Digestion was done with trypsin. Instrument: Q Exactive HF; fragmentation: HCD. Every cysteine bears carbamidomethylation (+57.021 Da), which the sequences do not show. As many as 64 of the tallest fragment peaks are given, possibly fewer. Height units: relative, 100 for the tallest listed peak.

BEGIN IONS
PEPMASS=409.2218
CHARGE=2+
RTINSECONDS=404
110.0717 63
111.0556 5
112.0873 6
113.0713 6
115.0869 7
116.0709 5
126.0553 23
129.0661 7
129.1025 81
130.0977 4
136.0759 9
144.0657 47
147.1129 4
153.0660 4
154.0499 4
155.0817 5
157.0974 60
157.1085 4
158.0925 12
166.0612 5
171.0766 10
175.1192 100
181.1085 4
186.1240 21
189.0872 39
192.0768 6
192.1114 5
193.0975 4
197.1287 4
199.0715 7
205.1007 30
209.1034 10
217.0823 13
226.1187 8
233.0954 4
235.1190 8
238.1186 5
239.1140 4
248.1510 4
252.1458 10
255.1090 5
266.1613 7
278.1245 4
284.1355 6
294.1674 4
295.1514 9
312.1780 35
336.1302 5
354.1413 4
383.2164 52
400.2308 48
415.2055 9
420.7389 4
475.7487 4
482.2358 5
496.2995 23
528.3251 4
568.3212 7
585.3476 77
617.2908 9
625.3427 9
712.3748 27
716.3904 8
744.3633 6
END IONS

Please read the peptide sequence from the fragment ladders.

Precursor at m/z 409.2218 and 2+, hence neutral mass 816.429 Da.

From the C-terminus, the y series, with water plus one proton (19.018) as its origin:
y1 175.1192: +156.1014 = R
y3 400.2308: +225.1116 = maybe P + Q; order not shown
y4 528.3251: +128.0943 = K
y5 585.3476: +57.0225 = G
y6 716.3904: +131.0428 = M
Spacing between the final y ion and MH+: 101.05 = T

Putting the steps together: TMGK(225.1116 Da)R. This is not a full sequence.

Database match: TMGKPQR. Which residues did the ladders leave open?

225.1116 = PQ (calculated 225.111)
Its calculated mass is 816.428 Da, and the precursor gives 816.429.

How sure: confident
Interpreted peaks: 112.0873 (R-NH3 immonium); 157.1085 (y1-H2O); 158.0925 (y1-NH3); 175.1192 (y1); 205.1007 (a2); 233.0954 (b2); 400.2308 (y3); 528.3251 (y4); 568.3212 (y5-NH3); 585.3476 (y5); 716.3904 (y6)